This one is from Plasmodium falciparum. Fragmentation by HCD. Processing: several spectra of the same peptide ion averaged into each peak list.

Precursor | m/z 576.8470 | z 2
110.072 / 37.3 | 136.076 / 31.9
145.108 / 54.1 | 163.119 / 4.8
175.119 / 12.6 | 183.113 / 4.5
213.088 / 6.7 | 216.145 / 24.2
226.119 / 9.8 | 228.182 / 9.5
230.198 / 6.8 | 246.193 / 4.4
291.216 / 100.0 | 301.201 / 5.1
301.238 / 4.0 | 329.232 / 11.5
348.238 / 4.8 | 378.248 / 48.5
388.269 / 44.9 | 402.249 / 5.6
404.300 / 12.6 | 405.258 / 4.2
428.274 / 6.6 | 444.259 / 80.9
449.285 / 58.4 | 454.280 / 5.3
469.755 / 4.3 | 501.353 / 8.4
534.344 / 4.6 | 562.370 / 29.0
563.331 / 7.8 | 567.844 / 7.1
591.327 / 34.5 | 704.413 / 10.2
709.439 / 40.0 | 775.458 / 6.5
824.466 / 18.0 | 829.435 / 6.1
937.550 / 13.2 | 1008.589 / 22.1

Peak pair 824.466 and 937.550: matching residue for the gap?
A gap of 113.084 fits leucine or isoleucine (L/I), residue mass 113.084.

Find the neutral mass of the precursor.
Neutral mass = 2 × (m/z − 1.00728) = 1151.679 Da.

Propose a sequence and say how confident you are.
[+144.1021]-ALDFIASK[+144.1021]
Estimated confidence: very strong

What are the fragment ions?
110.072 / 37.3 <?> | 136.076 / 31.9 <?>
145.108 / 54.1 <whole tag> | 163.119 / 4.8 <?>
175.119 / 12.6 <?> | 183.113 / 4.5 <?>
213.088 / 6.7 <?> | 216.145 / 24.2 <b1>
226.119 / 9.8 <?> | 228.182 / 9.5 <?>
230.198 / 6.8 <?> | 246.193 / 4.4 <?>
291.216 / 100.0 <y1> | 301.201 / 5.1 <?>
301.238 / 4.0 <a2> | 329.232 / 11.5 <b2>
348.238 / 4.8 <?> | 378.248 / 48.5 <y2>
388.269 / 44.9 <?> | 402.249 / 5.6 <?>
404.300 / 12.6 <?> | 405.258 / 4.2 <?>
428.274 / 6.6 <?> | 444.259 / 80.9 <b3>
449.285 / 58.4 <y3> | 454.280 / 5.3 <?>
469.755 / 4.3 <?> | 501.353 / 8.4 <?>
534.344 / 4.6 <?> | 562.370 / 29.0 <y4>
563.331 / 7.8 <a4> | 567.844 / 7.1 <parent-18^2+>
591.327 / 34.5 <b4> | 704.413 / 10.2 <b5>
709.439 / 40.0 <y5> | 775.458 / 6.5 <?>
824.466 / 18.0 <y6> | 829.435 / 6.1 <?>
937.550 / 13.2 <y7> | 1008.589 / 22.1 <?>

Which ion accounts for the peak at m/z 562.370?
The signal at m/z 562.370 corresponds to y4, namely the last 4 residues (IASK), charge 1+.

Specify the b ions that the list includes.
b1, b2, b3, b4 and b5.